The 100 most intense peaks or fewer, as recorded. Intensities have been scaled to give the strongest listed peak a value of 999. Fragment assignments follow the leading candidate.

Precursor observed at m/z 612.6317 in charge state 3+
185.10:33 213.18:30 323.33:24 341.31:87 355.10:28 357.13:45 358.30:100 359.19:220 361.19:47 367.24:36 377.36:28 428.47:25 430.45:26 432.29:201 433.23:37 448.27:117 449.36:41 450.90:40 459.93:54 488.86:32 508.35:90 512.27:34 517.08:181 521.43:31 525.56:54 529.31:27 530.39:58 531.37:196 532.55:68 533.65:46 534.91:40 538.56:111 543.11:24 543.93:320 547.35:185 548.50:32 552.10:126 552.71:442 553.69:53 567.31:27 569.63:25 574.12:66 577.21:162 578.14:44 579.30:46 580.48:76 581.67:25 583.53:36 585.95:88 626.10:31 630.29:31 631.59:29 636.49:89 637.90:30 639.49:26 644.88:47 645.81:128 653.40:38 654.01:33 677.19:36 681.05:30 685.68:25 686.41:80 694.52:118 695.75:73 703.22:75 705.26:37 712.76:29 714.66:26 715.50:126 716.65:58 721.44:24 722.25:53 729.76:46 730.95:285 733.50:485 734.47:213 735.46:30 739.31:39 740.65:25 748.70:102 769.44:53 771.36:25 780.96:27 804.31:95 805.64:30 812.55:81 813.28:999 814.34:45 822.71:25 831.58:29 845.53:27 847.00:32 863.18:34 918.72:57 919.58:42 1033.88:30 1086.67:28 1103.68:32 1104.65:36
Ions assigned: {"448.27": "y(3) +AW[Oxidation]R", "547.35": "y(4) +V", "733.50": "y(5) +W", "804.31": "y(6) +A", "748.70": "y(13)²⁺", "341.31": "b(3) +KIV", "771.36": "b(8)", "517.08": "b(10)²⁺ +M[Oxidation]N", "552.71": "b(11)²⁺ +A", "359.19": "y(2)-H2O", "529.31": "y(4)-H2O", "715.50": "y(5)-H2O", "323.33": "b(3)-H2O", "636.49": "b(12)-H2O²⁺", "449.36": "y(3) M+1", "548.50": "y(4) M+1", "716.65": "y(5)-H2O M+1", "734.47": "y(5) M+1"}
First choice: KIVSDGNGM[Oxidation]NAWVAW[Oxidation]R (tentative) / KIVSDGNGM[Oxidation]NAW[Oxidation]VAWR (speculative)
Protein: Lysozyme C (LYZ, P00698); Protein positions: 115-130; Taxon: Gallus gallus; Neutral mass: 1834.873 Da

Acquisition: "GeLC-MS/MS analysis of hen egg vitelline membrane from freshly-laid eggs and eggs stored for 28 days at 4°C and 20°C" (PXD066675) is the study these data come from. The sample was obtained from Gallus gallus. The study asks how the proteome of the hen egg vitelline membrane changes during 28 days of egg storage at 4 °C and at 20 °C. Membranes from freshly laid eggs and from stored eggs were pooled (six pools of four eggs per condition) and analysed by label-free GeLC-MS/MS in technical triplicate. The sample: strain: Lohmann Tradition laying hens; material: egg vitelline membrane; time: 28 days storage; treatment: storage at 20 °C. Proteolysis: trypsin. The experiment used LTQ Orbitrap Velos as its mass spectrometer. Fragment masses are of low resolution, good to about 0.5 m/z.